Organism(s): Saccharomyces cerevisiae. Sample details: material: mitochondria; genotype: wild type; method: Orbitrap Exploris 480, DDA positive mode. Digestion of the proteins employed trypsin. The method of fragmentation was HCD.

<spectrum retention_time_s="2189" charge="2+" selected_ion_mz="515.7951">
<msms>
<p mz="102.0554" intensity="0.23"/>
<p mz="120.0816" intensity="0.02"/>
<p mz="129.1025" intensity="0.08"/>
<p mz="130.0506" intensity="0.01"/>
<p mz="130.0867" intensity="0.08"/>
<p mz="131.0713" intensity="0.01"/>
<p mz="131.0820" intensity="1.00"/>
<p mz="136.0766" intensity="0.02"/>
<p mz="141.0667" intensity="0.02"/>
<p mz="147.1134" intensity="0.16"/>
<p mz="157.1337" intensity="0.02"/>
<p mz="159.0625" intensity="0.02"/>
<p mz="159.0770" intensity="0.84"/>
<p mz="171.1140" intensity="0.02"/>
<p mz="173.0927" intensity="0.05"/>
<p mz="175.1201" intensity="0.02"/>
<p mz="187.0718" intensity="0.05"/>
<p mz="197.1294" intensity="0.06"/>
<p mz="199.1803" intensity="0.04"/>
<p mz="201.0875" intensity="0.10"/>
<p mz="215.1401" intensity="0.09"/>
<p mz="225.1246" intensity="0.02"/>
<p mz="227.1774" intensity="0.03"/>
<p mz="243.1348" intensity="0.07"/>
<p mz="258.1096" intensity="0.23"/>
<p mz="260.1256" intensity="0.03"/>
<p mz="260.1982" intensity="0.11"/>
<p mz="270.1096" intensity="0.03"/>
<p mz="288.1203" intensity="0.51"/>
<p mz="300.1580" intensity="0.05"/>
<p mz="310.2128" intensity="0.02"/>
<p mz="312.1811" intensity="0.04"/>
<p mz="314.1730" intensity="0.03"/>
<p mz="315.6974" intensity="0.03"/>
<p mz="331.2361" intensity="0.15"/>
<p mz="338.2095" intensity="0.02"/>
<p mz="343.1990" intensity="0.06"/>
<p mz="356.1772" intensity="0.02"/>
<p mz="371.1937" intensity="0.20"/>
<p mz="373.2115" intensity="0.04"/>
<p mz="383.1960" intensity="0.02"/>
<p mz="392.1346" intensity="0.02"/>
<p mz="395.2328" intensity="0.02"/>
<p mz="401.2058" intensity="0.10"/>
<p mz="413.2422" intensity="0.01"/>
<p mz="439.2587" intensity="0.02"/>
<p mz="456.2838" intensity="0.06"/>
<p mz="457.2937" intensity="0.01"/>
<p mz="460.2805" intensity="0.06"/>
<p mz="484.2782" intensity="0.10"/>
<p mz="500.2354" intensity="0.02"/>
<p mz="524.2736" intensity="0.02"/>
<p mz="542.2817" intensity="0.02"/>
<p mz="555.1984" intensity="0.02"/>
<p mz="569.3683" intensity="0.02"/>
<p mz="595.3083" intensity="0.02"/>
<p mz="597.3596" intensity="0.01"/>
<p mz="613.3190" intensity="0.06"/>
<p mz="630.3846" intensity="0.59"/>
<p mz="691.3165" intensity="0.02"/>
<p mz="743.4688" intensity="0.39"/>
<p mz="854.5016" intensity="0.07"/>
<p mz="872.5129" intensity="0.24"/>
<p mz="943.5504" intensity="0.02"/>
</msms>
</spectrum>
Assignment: SAELIGEAIK (prob. 99%)
Modified residues: none
Calculated mass: 1029.5706 Da
Precursor error: +4.9 ppm
Share of listed intensity explained: 88%
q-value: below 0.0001
Protein's organism: Saccharomyces cerevisiae
What each peak is:
131.0820 → a2
159.0770 → b2
630.3846 → y6
288.1203 → b3
743.4688 → y7
872.5129 → y8
102.0554 → immonium E
258.1096 → int(GEA)
371.1937 → int(IGEA)
147.1134 → y1
331.2361 → y3
260.1982 → y2
401.2058 → b4
201.0875 → int(AE)
215.1401 → int(EL-CO)
129.1025 → y1-H2O
130.0867 → y1-NH3
243.1348 → int(EL)
854.5016 → y8-H2O
460.2805 → y4
300.1580 → int(IGE)
173.0927 → int(AE-CO)
187.0718 → int(GE)
199.1803 → int(LI-CO)
373.2115 → a4
315.6974 → y6++
260.1256 → a3
227.1774 → int(LI)
270.1096 → b3-H2O
314.1730 → int(AEL)
383.1960 → b4-H2O
943.5504 → y9
171.1140 → int(IG)
225.1246 → int(EL-H2O)
141.0667 → b2-H2O
413.2422 → int(ELIG)